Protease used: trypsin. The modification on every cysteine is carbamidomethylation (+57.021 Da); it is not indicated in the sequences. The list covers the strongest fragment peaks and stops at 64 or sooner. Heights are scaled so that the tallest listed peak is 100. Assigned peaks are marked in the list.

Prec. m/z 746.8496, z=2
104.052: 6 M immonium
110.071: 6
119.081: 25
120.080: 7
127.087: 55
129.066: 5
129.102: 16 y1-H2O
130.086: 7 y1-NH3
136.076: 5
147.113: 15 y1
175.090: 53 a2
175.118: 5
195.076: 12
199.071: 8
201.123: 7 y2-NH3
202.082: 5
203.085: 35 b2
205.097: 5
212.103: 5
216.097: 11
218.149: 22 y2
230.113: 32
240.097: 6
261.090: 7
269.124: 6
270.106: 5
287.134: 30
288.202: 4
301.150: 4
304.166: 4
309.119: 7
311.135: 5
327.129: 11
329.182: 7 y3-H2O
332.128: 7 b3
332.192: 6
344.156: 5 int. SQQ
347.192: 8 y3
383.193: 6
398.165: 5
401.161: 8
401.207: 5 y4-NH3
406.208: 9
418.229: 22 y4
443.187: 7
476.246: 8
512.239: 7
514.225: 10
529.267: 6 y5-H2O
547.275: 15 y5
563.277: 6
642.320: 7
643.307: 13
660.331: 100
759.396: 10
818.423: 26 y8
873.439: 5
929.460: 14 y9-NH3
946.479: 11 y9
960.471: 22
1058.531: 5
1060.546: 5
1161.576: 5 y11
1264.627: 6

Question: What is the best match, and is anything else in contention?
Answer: AMESQQASLEAEAK
Reliability: very high
Also possible: nothing close
Likely co-fragmented peptide: TQGFVSNVPSGSNAK, 2+, precursor 746.87. Ions: b2 230.113, b3 287.134, y3 332.192, y5 476.246, y6 563.277, y7 660.331, y8 759.396, y9 873.439, y10 960.471